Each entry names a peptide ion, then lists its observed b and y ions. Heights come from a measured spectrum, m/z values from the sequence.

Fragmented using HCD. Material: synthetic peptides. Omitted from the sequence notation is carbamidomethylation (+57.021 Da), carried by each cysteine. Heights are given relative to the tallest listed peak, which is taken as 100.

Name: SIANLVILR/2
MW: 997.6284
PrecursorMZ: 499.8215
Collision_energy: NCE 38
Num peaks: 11
175.119 42 y1
201.123 63 b2
272.160 9 b3
288.203 14 y2
386.203 4 b4
401.287 37 y3
499.287 2 b5
500.355 54 y4
613.440 23 y5
727.482 33 y6
798.520 100 y7

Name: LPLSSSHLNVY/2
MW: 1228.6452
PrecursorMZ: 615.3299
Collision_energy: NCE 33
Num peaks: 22
182.081 34 y1
211.144 100 b2
281.150 21 y2
324.228 11 b3
361.695 30 b7++
395.193 2 y3
410.203 5 y7++
411.260 5 b4
418.237 18 b8++
475.259 100 b9++
524.793 11 b10++
558.788 46 y10++
645.336 9 y5
722.383 46 b7
732.367 5 y6
819.400 11 y7
835.467 14 b8
906.432 52 y8
949.510 25 b9
1019.516 38 y9
1048.579 7 b10
1116.568 20 y10

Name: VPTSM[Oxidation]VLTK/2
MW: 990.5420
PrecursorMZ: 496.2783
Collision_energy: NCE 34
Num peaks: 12
147.113 12 y1
197.128 10 b2
248.160 14 y2
361.245 8 y3
446.744 100 y8++
460.313 5 y4
532.244 10 b5
607.348 4 y5
631.312 2 b6
694.380 27 y6
795.428 46 y7
892.481 17 y8

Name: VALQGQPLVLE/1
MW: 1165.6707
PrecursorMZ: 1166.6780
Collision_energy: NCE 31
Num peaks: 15
148.060 3 y1
171.113 8 b2
261.145 7 y2
284.197 15 b3
360.213 11 y3
412.255 23 b4
469.277 25 b5
473.297 2 y4
570.350 100 y5
597.336 42 b6
694.388 9 b7
698.408 3 y6
807.472 20 b8
906.541 16 b9
1019.625 2 b10

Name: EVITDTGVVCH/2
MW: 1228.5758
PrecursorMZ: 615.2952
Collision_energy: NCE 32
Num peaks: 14
156.077 50 y1
229.118 90 b2
316.107 97 y2
336.660 1 y6++
342.202 9 b3
415.176 60 y3
443.250 4 b4
514.244 9 y4
571.266 39 y5
672.313 55 y6
716.346 2 b7
787.340 56 y7
888.388 100 y8
1001.472 42 y9

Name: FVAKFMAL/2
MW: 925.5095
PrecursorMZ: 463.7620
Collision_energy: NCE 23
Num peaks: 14
132.102 22 y1
203.139 12 y2
247.144 31 b2
318.181 3 b3
362.696 1 b6++
398.215 4 b7++
446.276 1 b4
481.248 3 y4
593.345 2 b5
609.343 6 y5
680.380 100 y6
724.385 11 b6
779.448 11 y7
795.422 28 b7